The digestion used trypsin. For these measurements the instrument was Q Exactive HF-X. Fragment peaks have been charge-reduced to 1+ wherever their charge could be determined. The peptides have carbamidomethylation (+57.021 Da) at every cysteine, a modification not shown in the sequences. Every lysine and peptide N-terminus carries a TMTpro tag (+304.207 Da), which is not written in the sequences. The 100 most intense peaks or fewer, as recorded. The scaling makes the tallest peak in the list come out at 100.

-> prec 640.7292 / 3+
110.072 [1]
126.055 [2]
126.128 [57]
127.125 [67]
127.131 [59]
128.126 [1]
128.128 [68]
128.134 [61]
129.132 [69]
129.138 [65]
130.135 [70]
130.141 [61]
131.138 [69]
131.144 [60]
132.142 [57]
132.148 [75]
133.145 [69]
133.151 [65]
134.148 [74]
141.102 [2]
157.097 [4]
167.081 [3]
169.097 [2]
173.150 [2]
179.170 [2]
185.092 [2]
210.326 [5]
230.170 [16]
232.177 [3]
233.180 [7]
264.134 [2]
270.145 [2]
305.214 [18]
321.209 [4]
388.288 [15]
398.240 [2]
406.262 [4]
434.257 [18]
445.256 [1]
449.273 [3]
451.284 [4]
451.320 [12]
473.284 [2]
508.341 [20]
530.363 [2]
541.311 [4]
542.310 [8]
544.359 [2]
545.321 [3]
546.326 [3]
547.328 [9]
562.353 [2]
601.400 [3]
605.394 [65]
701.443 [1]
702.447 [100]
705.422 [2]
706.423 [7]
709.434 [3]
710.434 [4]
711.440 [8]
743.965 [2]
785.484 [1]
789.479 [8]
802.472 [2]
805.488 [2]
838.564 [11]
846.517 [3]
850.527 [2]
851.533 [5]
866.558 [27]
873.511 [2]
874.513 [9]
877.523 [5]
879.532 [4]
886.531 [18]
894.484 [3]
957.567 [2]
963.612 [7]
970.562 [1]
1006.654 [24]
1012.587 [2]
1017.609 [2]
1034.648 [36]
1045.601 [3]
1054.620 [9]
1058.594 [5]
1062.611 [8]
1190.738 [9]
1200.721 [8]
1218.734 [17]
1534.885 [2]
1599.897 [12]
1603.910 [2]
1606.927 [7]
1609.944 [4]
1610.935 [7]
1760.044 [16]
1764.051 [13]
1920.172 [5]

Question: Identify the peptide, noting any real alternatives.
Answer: EKPAPSPPGK (confidence 99%)

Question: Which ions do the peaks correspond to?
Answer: y(4) (702.45), tag reporter (132.15), tag reporter (134.15), tag reporter (130.14), tag reporter (129.13), tag reporter (133.15), tag reporter (131.14), tag reporter (128.13), tag reporter (127.13), y(3) (605.39), tag reporter (129.14), tag reporter (133.15), tag reporter (128.13), tag reporter (130.14), tag reporter (131.14), tag reporter (127.13), tag reporter (132.14), tag reporter (126.13), b(4) (1034.65), b(2) (866.56), a(4) (1006.65), y(2) (508.34), y(6) (886.53), b(1) (434.26), tag ion (305.21), b(6) (1218.73), y(1) (451.32), a(2) (838.56), y(8) (1054.62), a(6) (1190.74), y(5) (789.48), b(6)-H2O (1200.72), b(3) (963.61), prec (1920.17), a(1) (406.26), internal PS-CO (157.10), internal KPA (601.40), internal PS-H2O (167.08), internal PA (169.10), y(7) (957.57), y(9)++ (743.97), internal KP (530.36), internal PS (185.09), internal PA-CO (141.10), tag reporter (128.13)

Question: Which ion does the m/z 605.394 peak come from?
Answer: It is y(3) at m/z 605.394: the last 3 residues (PGK), charge 1+.

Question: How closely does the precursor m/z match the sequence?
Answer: The m/z should be 640.7293 in theory, so the error is -0.2 ppm.

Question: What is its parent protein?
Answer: Sarcospan (SSPN, A0A9F2KUA5), residues 5 to 14.